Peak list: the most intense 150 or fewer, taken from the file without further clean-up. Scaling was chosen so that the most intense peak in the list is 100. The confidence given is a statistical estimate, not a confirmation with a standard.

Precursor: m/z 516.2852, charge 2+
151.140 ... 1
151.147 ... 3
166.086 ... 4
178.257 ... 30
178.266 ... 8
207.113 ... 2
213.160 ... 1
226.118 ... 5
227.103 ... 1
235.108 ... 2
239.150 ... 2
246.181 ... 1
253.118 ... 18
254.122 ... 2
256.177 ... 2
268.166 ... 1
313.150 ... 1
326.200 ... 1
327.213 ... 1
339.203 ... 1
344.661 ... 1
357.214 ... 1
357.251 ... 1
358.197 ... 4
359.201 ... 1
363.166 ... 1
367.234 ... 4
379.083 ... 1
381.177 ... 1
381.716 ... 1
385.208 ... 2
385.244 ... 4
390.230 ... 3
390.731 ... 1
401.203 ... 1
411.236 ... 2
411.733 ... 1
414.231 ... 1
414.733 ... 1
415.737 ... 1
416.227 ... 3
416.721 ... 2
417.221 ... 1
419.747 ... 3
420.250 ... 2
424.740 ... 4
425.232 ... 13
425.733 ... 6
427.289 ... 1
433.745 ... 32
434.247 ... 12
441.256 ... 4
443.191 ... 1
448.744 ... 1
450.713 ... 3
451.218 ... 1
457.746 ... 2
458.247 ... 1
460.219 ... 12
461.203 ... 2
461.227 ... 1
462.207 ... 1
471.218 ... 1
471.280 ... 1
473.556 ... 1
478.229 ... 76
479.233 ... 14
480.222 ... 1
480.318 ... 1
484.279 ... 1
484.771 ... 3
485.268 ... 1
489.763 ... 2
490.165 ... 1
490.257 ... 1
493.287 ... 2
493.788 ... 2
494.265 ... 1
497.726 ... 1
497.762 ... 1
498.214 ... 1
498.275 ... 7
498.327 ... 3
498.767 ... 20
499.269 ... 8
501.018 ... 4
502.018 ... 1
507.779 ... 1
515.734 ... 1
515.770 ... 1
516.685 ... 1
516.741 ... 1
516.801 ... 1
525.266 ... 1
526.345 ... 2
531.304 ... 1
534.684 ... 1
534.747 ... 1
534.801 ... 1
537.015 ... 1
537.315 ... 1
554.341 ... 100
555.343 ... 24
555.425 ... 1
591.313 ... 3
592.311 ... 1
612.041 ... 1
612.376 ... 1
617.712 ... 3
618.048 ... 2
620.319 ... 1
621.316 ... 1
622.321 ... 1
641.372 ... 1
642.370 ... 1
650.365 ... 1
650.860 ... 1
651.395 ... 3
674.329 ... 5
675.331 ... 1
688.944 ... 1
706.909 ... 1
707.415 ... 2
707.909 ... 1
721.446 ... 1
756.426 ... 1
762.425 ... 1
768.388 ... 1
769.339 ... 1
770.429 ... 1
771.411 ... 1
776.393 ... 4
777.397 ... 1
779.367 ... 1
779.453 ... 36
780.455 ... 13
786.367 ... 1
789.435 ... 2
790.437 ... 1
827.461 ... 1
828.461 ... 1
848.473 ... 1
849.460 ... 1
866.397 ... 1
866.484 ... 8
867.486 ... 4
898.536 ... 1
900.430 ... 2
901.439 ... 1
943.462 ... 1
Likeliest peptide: VRANLPQSF
Chance of being right: 99%
PTMs: none
Chemical formula: C46H74N14O13
Theoretical neutral mass: 1030.5560 Da
Explained intensity: 70%
Cleavages seen: 7 of 8
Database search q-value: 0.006
From protein: Filamin-A (FLNA, P21333)
Position in protein: 1463-1471
Order taken from the database: V1-R2
Identified fragments:
m/z 166.086: y1
m/z 226.118: internal PQ
m/z 235.108: y2-H2O
m/z 239.150: b2-NH3
m/z 253.118: y2
m/z 254.122: y2+i
m/z 256.177: b2
m/z 313.150: internal PQS
m/z 326.200: b6^2
m/z 327.213: b3
m/z 339.203: internal LPQ
m/z 363.166: y3-H2O
m/z 381.177: y3
m/z 381.716: b7-NH3^2
m/z 390.230: b7^2
m/z 390.731: b7^2+i
m/z 424.740: b8-H2O^2
m/z 425.232: b8-NH3^2
m/z 425.733: b8-NH3^2+i
m/z 433.745: b8^2
m/z 434.247: b8^2+i
m/z 441.256: b4
m/z 457.746: y8-H2O^2
m/z 458.247: y8-H2O^2+i
m/z 460.219: y4-H2O
m/z 461.203: y4-NH3
m/z 461.227: y4-H2O+i
m/z 462.207: y4-NH3+i
m/z 478.229: y4
m/z 479.233: y4+i
m/z 526.345: a5
m/z 537.315: b5-NH3
m/z 554.341: b5
m/z 555.343: b5+i
m/z 591.313: y5
m/z 651.395: b6
m/z 762.425: b7-NH3
m/z 776.393: y7
m/z 777.397: y7+i
m/z 779.453: b7
m/z 780.455: b7+i
m/z 848.473: b8-H2O
m/z 849.460: b8-NH3
m/z 866.484: b8
m/z 867.486: b8+i
Apparently also in the isolation window: GM[+15.9949]AERIPEL, 2+, precursor 516.26. Ions: y3 358.197, y4 471.280, b6 674.329, y6 756.426, y7 827.461, b8 900.430

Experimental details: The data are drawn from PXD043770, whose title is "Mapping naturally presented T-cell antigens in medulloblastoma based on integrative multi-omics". The sample was prepared from Homo sapiens. Conditions of this sample: material: brain tumor tissue; clinical group: medulloblastoma; extract: HLA class I immunoprecipitation (W6/32). The peptides were measured without protease digestion. Note that the data were acquired on Orbitrap Fusion Lumos with CID fragmentation.